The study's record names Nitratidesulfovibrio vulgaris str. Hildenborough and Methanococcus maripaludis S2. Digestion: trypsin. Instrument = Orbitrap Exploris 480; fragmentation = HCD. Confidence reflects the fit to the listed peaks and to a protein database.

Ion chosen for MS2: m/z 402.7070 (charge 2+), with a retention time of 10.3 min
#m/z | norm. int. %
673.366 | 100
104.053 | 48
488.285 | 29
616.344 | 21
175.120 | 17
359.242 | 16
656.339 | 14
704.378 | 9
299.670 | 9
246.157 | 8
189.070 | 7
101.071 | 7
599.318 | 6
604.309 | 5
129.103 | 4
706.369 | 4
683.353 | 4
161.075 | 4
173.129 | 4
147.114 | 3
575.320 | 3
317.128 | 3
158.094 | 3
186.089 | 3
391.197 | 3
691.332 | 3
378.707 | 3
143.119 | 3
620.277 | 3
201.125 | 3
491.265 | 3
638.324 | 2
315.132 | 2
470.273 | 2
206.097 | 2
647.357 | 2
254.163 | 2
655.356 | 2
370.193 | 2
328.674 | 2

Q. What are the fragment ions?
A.
101.071,immonium Q
104.053,immonium M
158.094,y1-NH3
161.075,a2
175.120,y1
186.089,int GQ
189.070,b2
246.157,y2
299.670,y5-H2O++
315.132,int GQE
317.128,b3
328.674,y6-NH3++
359.242,y3
470.273,y4-H2O
488.285,y4
599.318,y5-NH3
616.344,y5
655.356,y6-H2O
656.339,y6-NH3
673.366,y6

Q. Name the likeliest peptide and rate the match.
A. MGQELAR (almost certain)

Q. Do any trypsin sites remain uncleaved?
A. No site was missed.